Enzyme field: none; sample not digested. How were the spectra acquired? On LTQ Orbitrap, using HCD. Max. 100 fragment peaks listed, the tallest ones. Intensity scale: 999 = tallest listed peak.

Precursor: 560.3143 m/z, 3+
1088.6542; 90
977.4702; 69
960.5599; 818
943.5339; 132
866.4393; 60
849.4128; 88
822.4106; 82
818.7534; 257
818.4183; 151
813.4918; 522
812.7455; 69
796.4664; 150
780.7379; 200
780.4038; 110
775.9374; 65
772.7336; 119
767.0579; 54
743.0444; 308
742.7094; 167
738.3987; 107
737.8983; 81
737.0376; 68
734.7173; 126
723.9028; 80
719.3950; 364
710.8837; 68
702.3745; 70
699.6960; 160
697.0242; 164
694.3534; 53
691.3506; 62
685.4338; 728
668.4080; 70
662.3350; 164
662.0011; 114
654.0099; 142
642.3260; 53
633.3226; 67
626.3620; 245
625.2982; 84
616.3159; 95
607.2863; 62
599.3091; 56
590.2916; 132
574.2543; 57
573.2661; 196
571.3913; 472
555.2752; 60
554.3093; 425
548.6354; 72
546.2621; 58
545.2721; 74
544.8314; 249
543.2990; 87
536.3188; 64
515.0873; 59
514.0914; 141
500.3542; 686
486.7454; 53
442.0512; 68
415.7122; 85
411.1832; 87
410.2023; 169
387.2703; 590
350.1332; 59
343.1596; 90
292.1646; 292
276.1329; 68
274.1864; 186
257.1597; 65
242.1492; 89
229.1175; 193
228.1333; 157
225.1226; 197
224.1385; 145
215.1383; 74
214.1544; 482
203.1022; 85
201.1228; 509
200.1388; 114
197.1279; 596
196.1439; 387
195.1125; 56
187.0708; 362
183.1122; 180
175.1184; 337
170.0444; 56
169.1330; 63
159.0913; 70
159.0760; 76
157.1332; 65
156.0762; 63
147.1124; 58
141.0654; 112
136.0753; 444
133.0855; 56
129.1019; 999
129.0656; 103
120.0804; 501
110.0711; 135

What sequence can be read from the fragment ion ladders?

The 3+ precursor ion, m/z 560.3143, has neutral mass 1677.921 Da.

Reading the y ions from the C-terminus, with water plus a proton (19.018) as the start:
y1 175.1184: +156.1006 = R
y2 274.1864: +99.0680 = V
y3 387.2703: +113.0839 = L/I
y4 500.3542: +113.0839 = L/I
y5 571.3913: +71.0371 = A
y6 685.4338: +114.0425 = N
y7 813.4918: +128.0580 = Q
y8 960.5599: +147.0681 = F
y9 1088.6542: +128.0943 = K
What is left from the last y ion to MH+: 590.27 = a stretch that the mass alone does not identify

Take a proton (1.007) as the start and read the b series from the N-terminus:
b2 242.1492: +241.1419 = possibly L/I + Q (order not shown)
b 866.4393: +624.2901 = a stretch that the mass alone does not identify

b 242.1492 plus y 1088.6542 differs from the neutral mass plus two protons by 349.13 = possibly W + Y (order not shown)

Result: (241.1419 Da)(349.13 Da)KFQNALLVR, incomplete where a mass is shown. I and L are not distinguished.

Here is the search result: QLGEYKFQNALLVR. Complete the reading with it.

QL accounts for the 241.1419 gap (calc. 241.143).
GEY accounts for the 349.13 gap (calc. 349.127).
Whole peptide: calculated 1677.920 Da, measured 1677.921.

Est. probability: 99%
Annotation:
ion	m/z
y8	960.5599
y6	685.4338
y4	500.3542
y3	387.2703
y7	813.4918
Imm-F	120.0804
a2	214.1544
y5	571.3913
Imm-Y	136.0753
prec-H2O 3+	554.3093
y12 2+	719.3950
int(GE)	187.0708
y1	175.1184
int(YK)	292.1646
y9 2+	544.8314
y10 2+	626.3620
b2-NH3	225.1226
b5-H2O	573.2661
y2	274.1864
b4-H2O	410.2023
y7-NH3	796.4664
b2-H2O	224.1385
y8-NH3	943.5339
b10 2+	590.2916
y9	1088.6542
b2	242.1492
b7-NH3	849.4128
b4-NH3	411.1832
int(GE-CO)	159.0760
y6-NH3	668.4080
b8-NH3	977.4702
y12-NH3 2+	710.8837
int(FQ)	276.1329
y13 2+	775.9374
y2-NH3	257.1597
y9-NH3 2+	536.3188
b7	866.4393
int(GEY)	350.1332
b9-NH3 2+	546.2621
b5-NH3	574.2543